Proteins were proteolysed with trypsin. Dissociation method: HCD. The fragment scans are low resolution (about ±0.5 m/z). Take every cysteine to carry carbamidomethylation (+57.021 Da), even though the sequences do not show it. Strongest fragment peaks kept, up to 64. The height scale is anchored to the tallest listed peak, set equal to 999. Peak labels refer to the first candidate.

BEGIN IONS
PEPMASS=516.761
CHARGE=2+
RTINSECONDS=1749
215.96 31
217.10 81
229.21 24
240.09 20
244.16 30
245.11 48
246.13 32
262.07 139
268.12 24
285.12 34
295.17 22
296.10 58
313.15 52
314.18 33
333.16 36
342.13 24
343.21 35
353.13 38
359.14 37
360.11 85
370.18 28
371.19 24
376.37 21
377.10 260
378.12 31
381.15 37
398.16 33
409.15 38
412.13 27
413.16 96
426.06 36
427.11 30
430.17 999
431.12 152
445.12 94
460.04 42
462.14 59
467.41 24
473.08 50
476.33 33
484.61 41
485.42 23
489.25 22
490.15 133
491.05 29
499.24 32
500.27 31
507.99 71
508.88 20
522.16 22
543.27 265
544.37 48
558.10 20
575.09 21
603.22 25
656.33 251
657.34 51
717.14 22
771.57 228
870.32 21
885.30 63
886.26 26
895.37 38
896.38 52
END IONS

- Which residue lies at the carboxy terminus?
  Arginine (R).

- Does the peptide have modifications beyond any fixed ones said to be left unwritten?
  Yes. Present: oxidation on M1.

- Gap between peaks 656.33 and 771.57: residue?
  The gap is 115.24, which matches aspartate (D), residue mass 115.03.

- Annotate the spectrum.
  246.13,y2
333.16,y3
430.17,y4
543.27,y5
656.33,y6
771.57,y7
262.07,b2
377.10,b3
490.15,b4
603.22,b5
413.16,y4-NH3
359.14,b3-H2O
360.11,b3-NH3
473.08,b4-NH3
378.12,b3 isotope
431.12,y4 isotope
491.05,b4 isotope
544.37,y5 isotope
657.34,y6 isotope

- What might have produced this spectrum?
  M[+15.9949]NDLIPSAR
Est. probability: 99%

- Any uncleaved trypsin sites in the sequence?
  No missed cleavages.

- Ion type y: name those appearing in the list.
  y2, y3, y4, y5, y6 and y7.

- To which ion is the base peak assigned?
  The peak at m/z 430.17 comes from y4, that is, the last 4 residues (PSAR), charge 1+.

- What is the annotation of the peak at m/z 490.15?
  Identity of m/z 490.15: b4 - the first 4 residues (MNDL), charge 1+.